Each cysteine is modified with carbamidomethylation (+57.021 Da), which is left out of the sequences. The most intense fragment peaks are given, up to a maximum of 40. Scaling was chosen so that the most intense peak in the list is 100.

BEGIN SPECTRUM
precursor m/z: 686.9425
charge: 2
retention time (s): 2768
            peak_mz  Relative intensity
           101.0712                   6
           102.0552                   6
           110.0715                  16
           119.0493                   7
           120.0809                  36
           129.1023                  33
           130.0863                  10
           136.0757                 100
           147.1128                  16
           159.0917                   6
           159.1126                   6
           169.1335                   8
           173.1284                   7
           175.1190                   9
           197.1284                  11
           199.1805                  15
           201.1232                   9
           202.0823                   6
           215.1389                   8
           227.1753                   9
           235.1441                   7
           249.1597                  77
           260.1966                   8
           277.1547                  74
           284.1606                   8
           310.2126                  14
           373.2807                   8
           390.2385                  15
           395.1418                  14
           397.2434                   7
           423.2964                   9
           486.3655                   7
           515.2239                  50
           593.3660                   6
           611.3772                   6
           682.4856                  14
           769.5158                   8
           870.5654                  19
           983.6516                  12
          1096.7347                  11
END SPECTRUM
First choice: LYLLTSPVILLK
Confidence: 99%
PTMs: none | Mass error: -2.7 ppm | Explained intensity: 72% | Bond coverage: 9 of 11 | Species: Plasmodium falciparum | Precursor neutral mass: 1371.870 Da
Peaks accounted for: y1 (147.1128), y2 (260.1966), y3 (373.2807), y4 (486.3655), y6 (682.4856), y7 (769.5158), y8 (870.5654), y9 (983.6516), y10 (1096.7347), b2 (277.1547), b3 (390.2385), y1-H2O (129.1023), y1-NH3 (130.0863), a2 (249.1597), int. PV-CO (169.1335), int. PV (197.1284), int. LL-CO (199.1805), int. LT (215.1389), int. LL (227.1753), int. SPV (284.1606), int. PVI (310.2126), int. SPVI (397.2434), int. PVIL (423.2964), immonium Y (136.0757)

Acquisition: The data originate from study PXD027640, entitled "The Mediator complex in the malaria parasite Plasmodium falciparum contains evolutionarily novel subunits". Sample source (organism): Plasmodium falciparum 3D7. The sample: strain: 3D7; genotype: PfMed31 HA-tagged; treatment: bait: PfMed31-HA. Digest: trypsin. The experiment used Q Exactive as its mass spectrometer.